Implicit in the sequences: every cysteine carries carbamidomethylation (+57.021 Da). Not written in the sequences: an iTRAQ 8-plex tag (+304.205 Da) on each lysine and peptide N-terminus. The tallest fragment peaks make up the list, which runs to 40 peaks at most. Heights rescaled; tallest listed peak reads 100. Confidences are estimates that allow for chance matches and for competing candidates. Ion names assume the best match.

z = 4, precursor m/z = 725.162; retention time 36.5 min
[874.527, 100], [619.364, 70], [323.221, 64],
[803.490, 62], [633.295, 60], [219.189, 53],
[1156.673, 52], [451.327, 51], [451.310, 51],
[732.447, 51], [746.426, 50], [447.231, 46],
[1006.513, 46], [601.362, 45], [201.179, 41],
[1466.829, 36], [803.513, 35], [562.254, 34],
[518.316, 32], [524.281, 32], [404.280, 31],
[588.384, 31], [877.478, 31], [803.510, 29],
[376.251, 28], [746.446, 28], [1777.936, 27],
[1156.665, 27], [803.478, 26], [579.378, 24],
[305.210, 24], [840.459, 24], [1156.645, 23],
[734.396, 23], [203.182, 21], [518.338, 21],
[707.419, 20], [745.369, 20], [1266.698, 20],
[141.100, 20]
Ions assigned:
mz,ion
451.310,y_1 +K
588.384,y_2 +H
746.446,y_4 +GT
1156.665,y_8
840.459,y_14(2+)
376.251,b_1 +A
518.316,b_3 +AA
619.364,b_4 +T
732.447,b_5 +L
803.490,b_6 +A
874.527,b_7 +A
1266.698,y_9-H2O
601.362,b_4-H2O
524.281,internal PGLGAQ
305.210,whole tag
Proposed peptide: AAATLAAVSGTPGLGAQPAELGTHK (probable, 90%)
Formula: C113[13C]14H213N35[15N]2O39; Theoretical neutral mass: 2896.6232 Da; Share of listed intensity explained: 41%; Backbone bonds with an ion: 11 of 24; Protein: Interferon regulatory factor 2-binding protein 2 (Irf2bp2, E9Q1P8); Residues: 198-222; Organism: Mus musculus; Observed mass: 2896.619 Da

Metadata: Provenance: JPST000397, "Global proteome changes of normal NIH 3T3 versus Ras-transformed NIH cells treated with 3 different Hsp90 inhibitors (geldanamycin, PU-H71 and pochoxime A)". Source organism: Mus musculus. Sample details: material: cultured fibroblast cells; time: 24 h treatment; medium: DMEM with 10% fetal bovine serum; mixed in run: normal NIH-3T3 and Ras-transformed NIH-3T3 cells treated with vehicle (DMSO), geldanamycin, PU-H71 or pochoxime A. The sample was digested using trypsin. MS/MS acquired on TripleTOF 5600.